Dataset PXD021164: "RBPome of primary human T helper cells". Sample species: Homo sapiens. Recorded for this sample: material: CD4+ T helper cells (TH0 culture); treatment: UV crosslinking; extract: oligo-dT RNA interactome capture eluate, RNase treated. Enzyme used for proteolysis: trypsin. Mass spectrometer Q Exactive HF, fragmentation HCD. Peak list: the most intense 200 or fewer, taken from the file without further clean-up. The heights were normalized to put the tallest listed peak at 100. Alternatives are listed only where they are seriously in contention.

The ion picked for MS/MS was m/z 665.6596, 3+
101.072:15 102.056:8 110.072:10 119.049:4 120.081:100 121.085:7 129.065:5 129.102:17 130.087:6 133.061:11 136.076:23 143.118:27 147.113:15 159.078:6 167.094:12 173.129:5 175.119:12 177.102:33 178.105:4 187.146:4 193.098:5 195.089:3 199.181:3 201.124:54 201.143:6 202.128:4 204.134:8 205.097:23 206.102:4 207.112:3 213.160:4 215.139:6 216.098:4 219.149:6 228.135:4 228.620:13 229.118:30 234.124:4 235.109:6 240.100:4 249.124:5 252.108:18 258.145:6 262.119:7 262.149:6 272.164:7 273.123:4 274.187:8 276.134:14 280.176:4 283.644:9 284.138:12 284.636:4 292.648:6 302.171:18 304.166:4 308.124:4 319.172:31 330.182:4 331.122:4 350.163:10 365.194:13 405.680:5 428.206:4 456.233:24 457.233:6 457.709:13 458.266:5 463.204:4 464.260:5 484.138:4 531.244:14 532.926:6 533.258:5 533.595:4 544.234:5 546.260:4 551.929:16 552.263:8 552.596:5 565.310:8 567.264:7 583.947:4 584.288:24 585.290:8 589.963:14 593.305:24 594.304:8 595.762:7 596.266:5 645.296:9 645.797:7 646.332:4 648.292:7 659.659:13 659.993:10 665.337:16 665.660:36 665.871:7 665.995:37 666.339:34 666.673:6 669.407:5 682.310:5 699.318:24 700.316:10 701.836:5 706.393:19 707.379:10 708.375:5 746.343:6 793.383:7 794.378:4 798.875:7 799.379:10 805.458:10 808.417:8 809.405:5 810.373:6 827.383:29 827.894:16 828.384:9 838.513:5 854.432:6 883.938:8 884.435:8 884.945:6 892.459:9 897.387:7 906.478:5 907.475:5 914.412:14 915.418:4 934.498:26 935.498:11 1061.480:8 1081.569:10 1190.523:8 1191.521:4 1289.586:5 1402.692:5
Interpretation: DLIGH[Carbamidomethyl]IVEFSQDQHGSR - 70%
Observed mass: 1993.957 Da
Matched peaks: 120.081: imm F | 201.124: a2 | 665.995: prec 3+ 13C | 665.660: prec 3+ | 319.172: y3 | 229.118: b2 | 827.383: y7 | 934.498: b8 | 584.288: y5 | 593.305: b5 | 699.318: y6 | 456.233: y4 | 706.393: b6 | 252.108: internal-GH[Carbamidomethyl] | 551.929: y14 3+ | 101.072: imm Q | 531.244: y9 2+ | 914.412: y8 | 365.194: internal-IGH[Carbamidomethyl] | 659.659: prec-H2O 3+ | 228.620: y4 2+ | 457.709: y8 2+ | 175.119: y1 | 284.138: y5-NH3 2+ | 167.094: internal-HG-CO | 935.498: b8 13C | 805.458: b7 | 659.993: prec-H2O 3+ 13C | 700.316: y6 13C | 799.379: y13 2+ 13C | 1081.569: b9 | 350.163: y6 2+ | 110.072: imm H | 828.384: y7 13C | 283.644: y5-H2O 2+ | 645.296: y11 2+ | 884.435: y15 2+ 13C | 552.263: y14 3+ 13C | 1061.480: y9 | 883.938: y15 2+ | 1190.523: y10 | 594.304: b5 13C | 585.290: y5 13C | 565.310: a5 | 102.056: imm E | 798.875: y13 2+ | 595.762: y10 2+ | 645.797: y11 2+ 13C | 567.264: y5-NH3 | 897.387: y8-NH3 | 121.085: imm F 13C | 235.109: internal-FS | 457.233: y4 13C | 292.648: y5 2+ | 262.149: y2 | 884.945: y15 2+ 13C2 | 596.266: y10 2+ 13C | 464.260: internal-GH[Carbamidomethyl]IV | 701.836: y12 2+ | 552.596: y14 3+ 13C2 | 1402.692: y12 | 405.680: y7-NH3 2+ | 1289.586: y11 | 216.098: internal-SQ | 915.418: y8 13C | 213.160: internal-IV | 202.128: a2 13C | 1191.521: y10 13C | 207.112: internal-FS-CO | 195.089: internal-HG